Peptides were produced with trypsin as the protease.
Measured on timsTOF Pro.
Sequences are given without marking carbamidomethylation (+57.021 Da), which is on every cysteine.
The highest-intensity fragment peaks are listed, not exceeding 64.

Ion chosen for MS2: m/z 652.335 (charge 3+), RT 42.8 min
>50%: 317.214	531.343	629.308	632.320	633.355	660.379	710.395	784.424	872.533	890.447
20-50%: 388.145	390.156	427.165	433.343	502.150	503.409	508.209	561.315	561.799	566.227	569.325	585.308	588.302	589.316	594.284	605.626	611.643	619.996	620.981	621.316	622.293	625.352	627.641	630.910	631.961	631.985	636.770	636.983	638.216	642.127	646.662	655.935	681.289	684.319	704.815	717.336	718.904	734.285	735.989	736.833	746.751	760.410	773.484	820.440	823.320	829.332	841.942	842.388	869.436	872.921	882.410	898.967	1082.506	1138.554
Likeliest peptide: GTNDMK(+43.01)QQHVIETLIGK
Chance of being right: 0.90
Molecular formula: C82H139N25O28S
Bond coverage: 9 of 16
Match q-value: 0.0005
Explained peaks:
- y3, 317.214
- y5, 531.343
- y6, 660.379
- y8, 872.533
- y10^2+, 569.325
- y11^2+, 633.355
- y12^2+, 718.904
- y13^2+, 784.424
- y14^2+, 841.942
- b4, 388.145
- y12-NH3^2+, 710.395
- y15-NH3^2+, 890.447
- b5-NH3, 502.150